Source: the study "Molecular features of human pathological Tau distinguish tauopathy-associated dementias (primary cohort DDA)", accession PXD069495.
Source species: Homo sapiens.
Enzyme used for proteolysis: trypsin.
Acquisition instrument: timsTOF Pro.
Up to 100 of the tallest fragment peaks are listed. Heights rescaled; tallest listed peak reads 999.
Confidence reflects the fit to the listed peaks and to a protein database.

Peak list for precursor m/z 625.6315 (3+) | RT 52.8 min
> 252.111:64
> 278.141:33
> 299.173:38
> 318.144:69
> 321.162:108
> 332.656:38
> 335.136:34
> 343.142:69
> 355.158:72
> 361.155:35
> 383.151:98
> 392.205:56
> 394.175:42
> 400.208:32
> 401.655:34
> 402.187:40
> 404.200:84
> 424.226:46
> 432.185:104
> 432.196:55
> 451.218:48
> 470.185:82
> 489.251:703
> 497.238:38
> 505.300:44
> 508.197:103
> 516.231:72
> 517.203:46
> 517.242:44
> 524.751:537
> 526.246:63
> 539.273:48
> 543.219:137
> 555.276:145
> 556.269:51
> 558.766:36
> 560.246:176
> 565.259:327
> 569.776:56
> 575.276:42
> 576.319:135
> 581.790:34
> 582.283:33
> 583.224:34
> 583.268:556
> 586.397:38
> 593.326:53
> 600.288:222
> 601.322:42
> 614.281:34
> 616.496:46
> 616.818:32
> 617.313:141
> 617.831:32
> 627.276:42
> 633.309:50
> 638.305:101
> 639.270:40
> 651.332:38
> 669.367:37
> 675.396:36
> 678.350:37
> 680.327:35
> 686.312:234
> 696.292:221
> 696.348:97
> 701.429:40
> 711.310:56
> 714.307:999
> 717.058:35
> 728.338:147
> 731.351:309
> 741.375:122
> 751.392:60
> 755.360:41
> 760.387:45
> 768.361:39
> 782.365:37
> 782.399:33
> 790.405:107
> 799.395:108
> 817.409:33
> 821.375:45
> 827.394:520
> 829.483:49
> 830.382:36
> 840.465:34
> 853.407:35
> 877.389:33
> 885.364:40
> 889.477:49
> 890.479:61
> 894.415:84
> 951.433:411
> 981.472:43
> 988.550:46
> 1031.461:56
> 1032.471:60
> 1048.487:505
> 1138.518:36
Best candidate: GGHMSLMLPGYNQPAC(pam)K
Certainty: very high
Formula: C80H127N23O23S3
Mass error: +4.8 ppm
Intensity explained: 67%
Source protein: WD repeat-containing protein 7 (WDR7, Q9Y4E6)
Residues the ladder does not order: G1-H3, P14-A15, C16-K17
Assigned peaks:
  252.111 b(3)
  318.144 int PGY
  321.162 y(2)
  335.136 int GYN
  343.142 int PAC(pam)
  355.158 a(4)
  383.151 b(4)
  470.185 b(5)
  489.251 y(4)
  516.231 y(9)-NH3++
  524.751 y(9)++
  555.276 a(6)
  560.246 int PGYNQ
  565.259 b(6)-H2O
  583.268 b(6)
  600.288 y(5)-NH3
  617.313 y(5)
  638.305 y(11)-NH3++
  686.312 a(7)
  696.292 b(7)-H2O
  714.307 b(7)
  731.351 y(6)
  799.395 a(8)
  827.394 b(8)
  877.389 y(7)-NH3
  894.415 y(7)
  951.433 y(8)
  981.472 b(10)
  1031.461 y(9)-NH3
  1032.471 y(9)-NH3 iso1
  1048.487 y(9)